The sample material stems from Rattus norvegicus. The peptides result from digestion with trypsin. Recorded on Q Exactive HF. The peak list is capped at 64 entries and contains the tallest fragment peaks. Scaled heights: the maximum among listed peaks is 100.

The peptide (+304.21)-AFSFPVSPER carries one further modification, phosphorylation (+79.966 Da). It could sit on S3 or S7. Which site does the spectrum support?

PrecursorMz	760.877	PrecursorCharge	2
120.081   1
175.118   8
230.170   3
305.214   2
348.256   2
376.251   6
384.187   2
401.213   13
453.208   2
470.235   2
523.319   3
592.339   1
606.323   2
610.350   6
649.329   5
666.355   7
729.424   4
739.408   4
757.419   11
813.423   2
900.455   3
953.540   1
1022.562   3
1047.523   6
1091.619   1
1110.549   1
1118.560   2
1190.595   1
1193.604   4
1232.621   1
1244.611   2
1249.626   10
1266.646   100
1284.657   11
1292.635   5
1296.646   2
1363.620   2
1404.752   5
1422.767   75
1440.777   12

Agreement with b3+ at 610.350, b4+ at 757.419 and b6+ at 953.540 is found for S7 but not for S3. S7 bears the modification, and the peptide is (+304.21)-AFSFPVS(+79.97)PER.

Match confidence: 99%
Ions assigned: 120.08 -> imm(F); 175.12 -> y1+; 305.21 -> tag ion; 348.26 -> a1+; 376.25 -> b1+; 384.19 -> y3-NH3+; 401.21 -> y3+; 470.24 -> y4-H3PO4+; 523.32 -> b2+; 592.34 -> b3-H2O+; 610.35 -> b3+; 666.36 -> y6-H3PO4+; 729.42 -> a4+; 739.41 -> b4-H2O+; 757.42 -> b4+; 813.42 -> y7-H3PO4+; 900.46 -> y8-H3PO4+; 953.54 -> b6+; 1022.56 -> b7-H3PO4+; 1047.52 -> y9-H3PO4+